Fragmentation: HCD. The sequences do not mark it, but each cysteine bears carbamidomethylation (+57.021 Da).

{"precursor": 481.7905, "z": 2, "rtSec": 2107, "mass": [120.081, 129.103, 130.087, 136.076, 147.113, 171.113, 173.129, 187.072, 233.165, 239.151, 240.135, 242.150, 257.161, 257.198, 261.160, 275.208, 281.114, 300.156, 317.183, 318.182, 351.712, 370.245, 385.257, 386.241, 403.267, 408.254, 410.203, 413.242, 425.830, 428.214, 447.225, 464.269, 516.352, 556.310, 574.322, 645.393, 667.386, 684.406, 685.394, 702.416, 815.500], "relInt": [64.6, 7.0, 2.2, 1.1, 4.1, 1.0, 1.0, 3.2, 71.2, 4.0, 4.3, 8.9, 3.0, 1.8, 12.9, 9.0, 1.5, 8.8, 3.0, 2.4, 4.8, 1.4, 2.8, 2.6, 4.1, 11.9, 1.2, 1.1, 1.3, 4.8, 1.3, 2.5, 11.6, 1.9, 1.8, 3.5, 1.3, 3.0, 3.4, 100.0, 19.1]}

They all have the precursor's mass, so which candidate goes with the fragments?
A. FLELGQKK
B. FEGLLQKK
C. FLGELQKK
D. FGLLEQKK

The answer is FLGELQKK, option C. Matched ions (b and y): 8 for A, 7 for B, 12 for C and 7 for D.

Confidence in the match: 0.99
Annotated peaks:
702.416,y6
233.165,a2
120.081,imm. F
815.500,y7
261.160,b2
408.254,y7^2+
516.352,y4
275.208,y2
242.150,internal LQ
300.156,internal LGE
129.103,y1-18
428.214,internal GELQ
351.712,y6^2+
147.113,y1
403.267,y3
645.393,y5
685.394,y6-17
187.072,internal GE
257.161,internal QK
684.406,y6-18
385.257,y3-18
386.241,y3-17
318.182,b3
130.087,y1-17
257.198,y2-18
370.245,internal LQK
447.225,b4
413.242,internal LGEL
171.113,internal LG